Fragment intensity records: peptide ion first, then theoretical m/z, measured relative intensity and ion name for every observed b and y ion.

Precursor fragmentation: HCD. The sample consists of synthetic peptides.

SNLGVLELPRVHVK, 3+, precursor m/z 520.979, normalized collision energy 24
peak_mz:623.885 | intensity:100 | assignment:y11^2
peak_mz:545.840 | intensity:60 | assignment:y9^2
peak_mz:202.082 | intensity:48 | assignment:b2
peak_mz:680.427 | intensity:47 | assignment:y12^2
peak_mz:595.374 | intensity:22 | assignment:y10^2
peak_mz:315.166 | intensity:13 | assignment:b3
peak_mz:489.298 | intensity:8 | assignment:y8^2
peak_mz:424.777 | intensity:3 | assignment:y7^2
peak_mz:471.256 | intensity:3 | assignment:b5
peak_mz:372.188 | intensity:3 | assignment:b4
peak_mz:147.113 | intensity:2 | assignment:y1
peak_mz:737.449 | intensity:1 | assignment:y13^2
peak_mz:246.181 | intensity:1 | assignment:y2
peak_mz:735.462 | intensity:1 | assignment:y6
peak_mz:368.235 | intensity:1 | assignment:y6^2

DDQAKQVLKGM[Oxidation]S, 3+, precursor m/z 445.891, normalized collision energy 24
peak_mz:551.286 | intensity:100 | assignment:y5
peak_mz:553.305 | intensity:61 | assignment:y10^2
peak_mz:489.276 | intensity:53 | assignment:y9^2
peak_mz:686.310 | intensity:50 | assignment:b6
peak_mz:438.202 | intensity:36 | assignment:y4
peak_mz:650.354 | intensity:35 | assignment:y6
peak_mz:231.061 | intensity:34 | assignment:b2
peak_mz:615.811 | intensity:30 | assignment:b11^2
peak_mz:343.659 | intensity:23 | assignment:b6^2
peak_mz:558.252 | intensity:23 | assignment:b5
peak_mz:430.157 | intensity:22 | assignment:b4
peak_mz:106.050 | intensity:22 | assignment:y1
peak_mz:453.758 | intensity:16 | assignment:y8^2
peak_mz:359.120 | intensity:15 | assignment:b3
peak_mz:610.819 | intensity:14 | assignment:y11^2
peak_mz:785.379 | intensity:13 | assignment:b7
peak_mz:393.193 | intensity:9 | assignment:b7^2
peak_mz:325.681 | intensity:9 | assignment:y6^2
peak_mz:276.147 | intensity:9 | assignment:y5^2
peak_mz:778.413 | intensity:6 | assignment:y7
peak_mz:389.710 | intensity:6 | assignment:y7^2
peak_mz:542.293 | intensity:6 | assignment:b10^2
peak_mz:310.107 | intensity:5 | assignment:y3
peak_mz:279.630 | intensity:3 | assignment:b5^2
peak_mz:898.463 | intensity:2 | assignment:b8
peak_mz:449.735 | intensity:2 | assignment:b8^2
peak_mz:253.085 | intensity:1 | assignment:y2

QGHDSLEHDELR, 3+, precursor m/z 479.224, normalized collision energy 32
peak_mz:532.273 | intensity:100 | assignment:y4
peak_mz:335.169 | intensity:88 | assignment:y5^2
peak_mz:669.331 | intensity:55 | assignment:y5
peak_mz:288.203 | intensity:47 | assignment:y2
peak_mz:417.246 | intensity:32 | assignment:y3
peak_mz:798.374 | intensity:28 | assignment:y6
peak_mz:557.262 | intensity:26 | assignment:y9^2
peak_mz:175.119 | intensity:26 | assignment:y1
peak_mz:499.749 | intensity:24 | assignment:y8^2
peak_mz:625.792 | intensity:20 | assignment:y10^2
peak_mz:654.302 | intensity:10 | assignment:y11^2
peak_mz:998.490 | intensity:8 | assignment:y8
peak_mz:456.233 | intensity:7 | assignment:y7^2
peak_mz:767.332 | intensity:6 | assignment:b7
peak_mz:399.691 | intensity:6 | assignment:y6^2
peak_mz:1113.517 | intensity:5 | assignment:y9
peak_mz:911.458 | intensity:5 | assignment:y7

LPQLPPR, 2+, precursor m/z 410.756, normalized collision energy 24
peak_mz:354.214 | intensity:100 | assignment:y6^2
peak_mz:369.224 | intensity:24 | assignment:y3
peak_mz:610.367 | intensity:21 | assignment:y5
peak_mz:482.309 | intensity:16 | assignment:y4
peak_mz:339.203 | intensity:9 | assignment:b3
peak_mz:707.420 | intensity:7 | assignment:y6
peak_mz:211.144 | intensity:6 | assignment:b2
peak_mz:452.287 | intensity:4 | assignment:b4
peak_mz:305.687 | intensity:2 | assignment:y5^2
peak_mz:175.119 | intensity:1 | assignment:y1
peak_mz:272.172 | intensity:1 | assignment:y2
peak_mz:549.340 | intensity:1 | assignment:b5

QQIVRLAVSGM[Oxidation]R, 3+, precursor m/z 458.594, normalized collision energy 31
peak_mz:453.253 | intensity:100 | assignment:y8^2
peak_mz:559.329 | intensity:97 | assignment:y10^2
peak_mz:466.208 | intensity:81 | assignment:y4
peak_mz:502.787 | intensity:65 | assignment:y9^2
peak_mz:565.276 | intensity:38 | assignment:y5
peak_mz:379.176 | intensity:19 | assignment:y3
peak_mz:175.119 | intensity:19 | assignment:y1
peak_mz:623.358 | intensity:15 | assignment:y11^2
peak_mz:636.313 | intensity:10 | assignment:y6
peak_mz:257.124 | intensity:7 | assignment:b2
peak_mz:233.608 | intensity:6 | assignment:y4^2
peak_mz:749.397 | intensity:5 | assignment:y7
peak_mz:283.142 | intensity:4 | assignment:y5^2
peak_mz:322.154 | intensity:2 | assignment:y2
peak_mz:600.332 | intensity:2 | assignment:b11^2
peak_mz:809.499 | intensity:2 | assignment:b7
peak_mz:370.208 | intensity:1 | assignment:b3
peak_mz:313.193 | intensity:1 | assignment:b5^2
peak_mz:405.253 | intensity:1 | assignment:b7^2
peak_mz:369.735 | intensity:1 | assignment:b6^2
peak_mz:526.814 | intensity:1 | assignment:b10^2

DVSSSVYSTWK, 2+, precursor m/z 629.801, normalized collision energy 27
peak_mz:1044.500 | intensity:100 | assignment:y9
peak_mz:215.103 | intensity:50 | assignment:b2
peak_mz:684.335 | intensity:31 | assignment:y5
peak_mz:870.436 | intensity:27 | assignment:y7
peak_mz:957.468 | intensity:26 | assignment:y8
peak_mz:783.404 | intensity:15 | assignment:y6
peak_mz:521.272 | intensity:14 | assignment:y4
peak_mz:302.135 | intensity:10 | assignment:b3
peak_mz:333.192 | intensity:6 | assignment:y2
peak_mz:434.240 | intensity:6 | assignment:y3
peak_mz:147.113 | intensity:3 | assignment:y1
peak_mz:575.267 | intensity:2 | assignment:b6
peak_mz:476.199 | intensity:1 | assignment:b5
peak_mz:522.753 | intensity:1 | assignment:y9^2
peak_mz:389.167 | intensity:1 | assignment:b4
peak_mz:435.721 | intensity:1 | assignment:y7^2
peak_mz:738.330 | intensity:1 | assignment:b7
peak_mz:392.205 | intensity:1 | assignment:y6^2
peak_mz:479.237 | intensity:1 | assignment:y8^2
peak_mz:825.362 | intensity:1 | assignment:b8

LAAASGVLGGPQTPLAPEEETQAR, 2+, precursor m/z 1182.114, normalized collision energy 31
peak_mz:959.443 | intensity:100 | assignment:y8
peak_mz:1240.617 | intensity:87 | assignment:y11
peak_mz:570.325 | intensity:40 | assignment:b7
peak_mz:1680.819 | intensity:38 | assignment:y16
peak_mz:1566.776 | intensity:30 | assignment:y14
peak_mz:1030.480 | intensity:26 | assignment:y9
peak_mz:471.256 | intensity:20 | assignment:b6
peak_mz:1623.797 | intensity:19 | assignment:y15
peak_mz:475.262 | intensity:16 | assignment:y4
peak_mz:1793.903 | intensity:16 | assignment:y17
peak_mz:256.166 | intensity:15 | assignment:b3
peak_mz:1341.664 | intensity:15 | assignment:y12
peak_mz:683.409 | intensity:12 | assignment:b8
peak_mz:604.305 | intensity:12 | assignment:y5
peak_mz:797.452 | intensity:12 | assignment:b10
peak_mz:175.119 | intensity:11 | assignment:y1
peak_mz:733.348 | intensity:10 | assignment:y6
peak_mz:185.128 | intensity:9 | assignment:b2
peak_mz:246.156 | intensity:8 | assignment:y2
peak_mz:327.203 | intensity:8 | assignment:b4
peak_mz:740.430 | intensity:7 | assignment:b9
peak_mz:374.215 | intensity:7 | assignment:y3
peak_mz:1123.611 | intensity:7 | assignment:b13
peak_mz:414.235 | intensity:5 | assignment:b5
peak_mz:1143.564 | intensity:4 | assignment:y10
peak_mz:783.892 | intensity:3 | assignment:y14^2
peak_mz:1022.563 | intensity:3 | assignment:b12
peak_mz:862.390 | intensity:2 | assignment:y7
peak_mz:812.402 | intensity:2 | assignment:y15^2
peak_mz:1404.785 | intensity:2 | assignment:b16
peak_mz:1949.993 | intensity:2 | assignment:y19
peak_mz:1469.723 | intensity:1 | assignment:y13
peak_mz:897.455 | intensity:1 | assignment:y17^2
peak_mz:1333.747 | intensity:1 | assignment:b15
peak_mz:671.336 | intensity:1 | assignment:y12^2
peak_mz:894.504 | intensity:1 | assignment:b11
peak_mz:1892.971 | intensity:1 | assignment:y18
peak_mz:1125.572 | intensity:1 | assignment:y23^2
peak_mz:735.365 | intensity:1 | assignment:y13^2

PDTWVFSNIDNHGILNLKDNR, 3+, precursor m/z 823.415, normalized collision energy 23
peak_mz:935.482 | intensity:100 | assignment:y16^2
peak_mz:985.016 | intensity:51 | assignment:y17^2
peak_mz:861.948 | intensity:47 | assignment:y15^2
peak_mz:599.282 | intensity:27 | assignment:b5
peak_mz:1078.056 | intensity:27 | assignment:y18^2
peak_mz:314.135 | intensity:25 | assignment:b3
peak_mz:289.162 | intensity:16 | assignment:y2
peak_mz:1090.542 | intensity:15 | assignment:b19^2
peak_mz:500.214 | intensity:14 | assignment:b4
peak_mz:1128.580 | intensity:13 | assignment:y19^2
peak_mz:746.351 | intensity:8 | assignment:b6
peak_mz:213.087 | intensity:8 | assignment:b2
peak_mz:175.119 | intensity:6 | assignment:y1
peak_mz:855.418 | intensity:5 | assignment:b15^2
peak_mz:759.411 | intensity:5 | assignment:y6
peak_mz:704.868 | intensity:5 | assignment:y12^2
peak_mz:647.355 | intensity:4 | assignment:y11^2

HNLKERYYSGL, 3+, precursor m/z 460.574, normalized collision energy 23
peak_mz:624.810 | intensity:100 | assignment:b10^2
peak_mz:132.102 | intensity:33 | assignment:y1
peak_mz:596.299 | intensity:32 | assignment:b9^2
peak_mz:189.123 | intensity:19 | assignment:y2
peak_mz:552.783 | intensity:15 | assignment:b8^2
peak_mz:252.109 | intensity:6 | assignment:b2
peak_mz:621.828 | intensity:5 | assignment:y10^2
peak_mz:622.331 | intensity:4 | assignment:b5
peak_mz:276.155 | intensity:3 | assignment:y3
peak_mz:365.193 | intensity:3 | assignment:b3
peak_mz:471.251 | intensity:3 | assignment:b7^2
peak_mz:389.720 | intensity:2 | assignment:b6^2
peak_mz:887.426 | intensity:2 | assignment:y7
peak_mz:311.669 | intensity:1 | assignment:b5^2
peak_mz:564.806 | intensity:1 | assignment:y9^2
peak_mz:758.383 | intensity:1 | assignment:y6
peak_mz:493.288 | intensity:1 | assignment:b4
peak_mz:508.264 | intensity:1 | assignment:y8^2

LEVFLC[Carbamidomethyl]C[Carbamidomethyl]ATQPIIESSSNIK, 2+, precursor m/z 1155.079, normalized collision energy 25
peak_mz:1087.599 | intensity:100 | assignment:y10
peak_mz:764.378 | intensity:28 | assignment:y7
peak_mz:1316.706 | intensity:25 | assignment:y12
peak_mz:342.202 | intensity:20 | assignment:b3
peak_mz:877.463 | intensity:19 | assignment:y8
peak_mz:635.336 | intensity:19 | assignment:y6
peak_mz:1707.804 | intensity:17 | assignment:y15
peak_mz:1222.559 | intensity:17 | assignment:b10
peak_mz:489.271 | intensity:17 | assignment:b4
peak_mz:1547.773 | intensity:16 | assignment:y14
peak_mz:1215.658 | intensity:15 | assignment:y11
peak_mz:461.272 | intensity:14 | assignment:y4
peak_mz:602.355 | intensity:13 | assignment:b5
peak_mz:243.134 | intensity:13 | assignment:b2
peak_mz:1387.743 | intensity:13 | assignment:y13
peak_mz:993.453 | intensity:11 | assignment:b8
peak_mz:762.385 | intensity:11 | assignment:b6
peak_mz:1094.501 | intensity:9 | assignment:b9
peak_mz:548.304 | intensity:6 | assignment:y5
peak_mz:984.482 | intensity:6 | assignment:y17^2
peak_mz:922.416 | intensity:6 | assignment:b7
peak_mz:374.240 | intensity:5 | assignment:y3
peak_mz:1034.016 | intensity:5 | assignment:y18^2
peak_mz:854.406 | intensity:4 | assignment:y15^2
peak_mz:1820.888 | intensity:4 | assignment:y16
peak_mz:910.948 | intensity:4 | assignment:y16^2
peak_mz:990.547 | intensity:3 | assignment:y9
peak_mz:147.113 | intensity:3 | assignment:y1
peak_mz:1432.696 | intensity:2 | assignment:b12
peak_mz:260.197 | intensity:2 | assignment:y2
peak_mz:1545.780 | intensity:2 | assignment:b13

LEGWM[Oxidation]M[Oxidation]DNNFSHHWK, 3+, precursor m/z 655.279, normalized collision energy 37
peak_mz:333.192 | intensity:100 | assignment:y2
peak_mz:470.251 | intensity:100 | assignment:y3
peak_mz:243.134 | intensity:79 | assignment:b2
peak_mz:694.342 | intensity:49 | assignment:y5
peak_mz:147.113 | intensity:37 | assignment:y1
peak_mz:607.310 | intensity:35 | assignment:y4
peak_mz:841.410 | intensity:32 | assignment:y6
peak_mz:1069.496 | intensity:30 | assignment:y8
peak_mz:1184.523 | intensity:23 | assignment:y9
peak_mz:300.155 | intensity:21 | assignment:b3
peak_mz:955.453 | intensity:20 | assignment:y7
peak_mz:535.252 | intensity:7 | assignment:y8^2
peak_mz:666.283 | intensity:5 | assignment:y10^2
peak_mz:739.801 | intensity:5 | assignment:y11^2
peak_mz:592.765 | intensity:4 | assignment:y9^2

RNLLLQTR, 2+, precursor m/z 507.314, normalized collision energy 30
peak_mz:857.520 | intensity:100 | assignment:y7
peak_mz:175.119 | intensity:97 | assignment:y1
peak_mz:610.404 | intensity:84 | assignment:b5
peak_mz:497.319 | intensity:70 | assignment:b4
peak_mz:738.462 | intensity:66 | assignment:b6
peak_mz:743.477 | intensity:44 | assignment:y6
peak_mz:839.510 | intensity:39 | assignment:b7
peak_mz:630.393 | intensity:32 | assignment:y5
peak_mz:517.309 | intensity:29 | assignment:y4
peak_mz:271.151 | intensity:16 | assignment:b2
peak_mz:384.235 | intensity:16 | assignment:b3
peak_mz:276.167 | intensity:13 | assignment:y2
peak_mz:404.225 | intensity:13 | assignment:y3
peak_mz:305.705 | intensity:9 | assignment:b5^2
peak_mz:249.163 | intensity:7 | assignment:b4^2
peak_mz:420.259 | intensity:6 | assignment:b7^2
peak_mz:369.735 | intensity:3 | assignment:b6^2

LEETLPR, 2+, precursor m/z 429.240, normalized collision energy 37
peak_mz:615.346 | intensity:100 | assignment:y5
peak_mz:486.303 | intensity:65 | assignment:y4
peak_mz:272.172 | intensity:61 | assignment:y2
peak_mz:744.389 | intensity:59 | assignment:y6
peak_mz:175.119 | intensity:25 | assignment:y1
peak_mz:243.134 | intensity:24 | assignment:b2
peak_mz:385.256 | intensity:16 | assignment:y3